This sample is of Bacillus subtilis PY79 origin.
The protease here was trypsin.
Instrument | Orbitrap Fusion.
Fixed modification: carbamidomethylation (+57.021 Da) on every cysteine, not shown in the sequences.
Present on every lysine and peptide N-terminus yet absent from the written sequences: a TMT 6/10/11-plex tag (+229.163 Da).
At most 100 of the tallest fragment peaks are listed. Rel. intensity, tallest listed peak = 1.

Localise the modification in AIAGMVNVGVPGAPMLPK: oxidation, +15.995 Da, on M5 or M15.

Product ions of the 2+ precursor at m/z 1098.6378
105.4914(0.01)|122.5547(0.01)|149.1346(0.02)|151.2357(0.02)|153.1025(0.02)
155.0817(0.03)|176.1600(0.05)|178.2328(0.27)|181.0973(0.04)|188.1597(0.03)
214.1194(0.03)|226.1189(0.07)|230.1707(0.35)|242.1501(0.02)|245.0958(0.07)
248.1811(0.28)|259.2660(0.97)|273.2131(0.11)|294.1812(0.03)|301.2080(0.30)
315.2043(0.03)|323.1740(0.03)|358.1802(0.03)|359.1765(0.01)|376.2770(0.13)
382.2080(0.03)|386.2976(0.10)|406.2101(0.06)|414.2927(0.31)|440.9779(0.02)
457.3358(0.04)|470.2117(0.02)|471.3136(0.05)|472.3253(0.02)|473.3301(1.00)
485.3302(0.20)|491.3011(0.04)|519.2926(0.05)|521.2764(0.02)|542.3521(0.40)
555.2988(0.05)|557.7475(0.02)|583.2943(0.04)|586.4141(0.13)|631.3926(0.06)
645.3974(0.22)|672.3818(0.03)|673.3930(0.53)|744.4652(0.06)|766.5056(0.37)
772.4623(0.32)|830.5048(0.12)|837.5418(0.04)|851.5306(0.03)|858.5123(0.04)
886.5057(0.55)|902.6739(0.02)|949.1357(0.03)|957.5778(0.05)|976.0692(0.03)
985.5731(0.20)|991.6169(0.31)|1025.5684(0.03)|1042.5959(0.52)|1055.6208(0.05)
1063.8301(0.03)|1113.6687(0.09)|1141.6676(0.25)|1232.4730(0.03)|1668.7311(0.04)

Checked against b5 at 673.3930, b7 at 886.5057 and b9 at 1042.5959: M15 fits, no fit for M5. The modification sits at M15, so the peptide is AIAGMVNVGVPGAPM(ox)LPK.

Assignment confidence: secure
Annotation:
| m/z | ion |
|---|---|
| 376.2770 | y1 |
| 473.3301 | y2 |
| 586.4141 | y3 |
| 830.5048 | y5 |
| 1055.6208 | y8 |
| 301.2080 | b1 |
| 414.2927 | b2 |
| 485.3302 | b3 |
| 542.3521 | b4 |
| 673.3930 | b5 |
| 772.4623 | b6 |
| 886.5057 | b7 |
| 985.5731 | b8 |
| 1042.5959 | b9 |
| 1141.6676 | b10 |
| 766.5056 | y5-CH4SO |
| 837.5418 | y6-CH4SO |
| 991.6169 | y8-CH4SO |
| 1025.5684 | b9-NH3 |
| 273.2131 | a1 |
| 386.2976 | a2 |
| 457.3358 | a3 |
| 645.3974 | a5 |
| 744.4652 | a6 |
| 858.5123 | a7 |
| 957.5778 | a8 |
| 1113.6687 | a10 |
| 155.0817 | int. PG |
| 214.1194 | int. VN |
| 226.1189 | int. PGA |
| 242.1501 | int. IAG |
| 245.0958 | int. PM(ox) |
| 323.1740 | int. PGAP |
| 358.1802 | int. PM(ox)L |
| 359.1765 | int. AGMV |
| 470.2117 | int. PGAPM(ox) |
| 583.2943 | int. PGAPM(ox)L |
| 230.1707 | tag ion |